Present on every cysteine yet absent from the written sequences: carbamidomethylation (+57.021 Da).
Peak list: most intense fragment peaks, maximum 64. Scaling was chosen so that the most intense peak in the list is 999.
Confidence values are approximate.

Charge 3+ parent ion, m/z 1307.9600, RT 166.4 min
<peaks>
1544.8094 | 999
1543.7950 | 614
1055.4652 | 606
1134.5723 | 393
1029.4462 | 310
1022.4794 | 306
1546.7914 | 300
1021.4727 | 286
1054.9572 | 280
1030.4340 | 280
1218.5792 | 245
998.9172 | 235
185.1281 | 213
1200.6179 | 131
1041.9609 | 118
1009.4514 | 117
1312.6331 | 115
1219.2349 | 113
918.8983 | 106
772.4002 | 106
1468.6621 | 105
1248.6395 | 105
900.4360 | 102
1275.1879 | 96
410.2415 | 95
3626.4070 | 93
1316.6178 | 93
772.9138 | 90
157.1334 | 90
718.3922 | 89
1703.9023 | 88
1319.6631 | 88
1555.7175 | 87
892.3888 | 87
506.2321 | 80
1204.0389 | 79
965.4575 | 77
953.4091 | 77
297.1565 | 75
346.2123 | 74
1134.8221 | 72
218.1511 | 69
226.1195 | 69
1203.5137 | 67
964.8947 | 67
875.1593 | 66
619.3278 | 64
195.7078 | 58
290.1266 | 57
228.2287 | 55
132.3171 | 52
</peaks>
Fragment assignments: 218.1511 is y2 +AK | 346.2123 is y3 +Q | 506.2321 is y4 +C | 619.3278 is y5 +L | 718.3922 is y6 +V | 1021.4727 is y9 +GMD | 1134.5723 is y10 +L | 1543.7950 is y14 | 772.4002 is y14^2 | 1312.6331 is y23^2 | 900.4360 is y16-NH3^2 | 297.1565 is int PQA | 410.2415 is int IPQA | 1022.4794 is y9+i | 1544.8094 is y14+i
Putative peptide: LRAIVDCGFEHPSEVQ[+0.9840]HECIPQAILGMDVLCQAK
Estimated probability: 0.75
Runners-up: LRAIVDCGFEHPSEVQHECIPQ[+0.9840]AILGMDVLCQAK (0.10); anything else (0.15)
Localization is not certain.

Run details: Source organism: Homo sapiens. Conditions of this sample: material: cell line. MS/MS fragmentation: HCD.